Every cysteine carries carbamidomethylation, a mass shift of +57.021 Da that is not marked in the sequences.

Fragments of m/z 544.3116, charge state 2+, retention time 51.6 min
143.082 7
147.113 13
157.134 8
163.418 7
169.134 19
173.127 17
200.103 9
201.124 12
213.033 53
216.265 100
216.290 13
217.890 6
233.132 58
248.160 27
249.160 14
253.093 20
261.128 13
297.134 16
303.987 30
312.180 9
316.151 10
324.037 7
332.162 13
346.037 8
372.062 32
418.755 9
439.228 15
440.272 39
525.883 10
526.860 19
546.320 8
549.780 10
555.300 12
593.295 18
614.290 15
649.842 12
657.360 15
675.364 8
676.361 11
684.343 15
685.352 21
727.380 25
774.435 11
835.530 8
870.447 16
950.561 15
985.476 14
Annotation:
147.113 y1 +K
248.160 y2 +T
835.530 y7
950.561 y8 +D
253.093 b2 +HD
614.290 b5 +VVY
727.380 b6 +L
Plausible peptides:
  HDVVYLITK (90%)
Chemical formula: C51H82N12O14
Precursor error: +1.2 ppm
Intensity explained: 15%
Bonds covered: 6 of 8
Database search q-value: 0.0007
Species: Danio rerio
Neutral mass: 1086.609 Da
Residues whose order the peaks leave open: V3-Y5
Apparently also in the isolation window: M(+15.99)IALSIDSVEDHRK, charge 3, m/z 543.95; its peaks: b2 261.128, b3 332.162, y3 440.272, y4 555.300, y5 684.343, y7 870.447, y8 985.476

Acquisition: The sample was sourced from Danio rerio. Outer segments isolated from dissected retinae, sucrose gradient enrichment, iST kit digestion (trypsin), iRT spike-in; nanoLC C18 (M-Class) on Q Exactive HF-X, DDA top20 HCD, label-free quantification. The proteins underwent trypsin digestion. MS/MS fragmentation: HCD.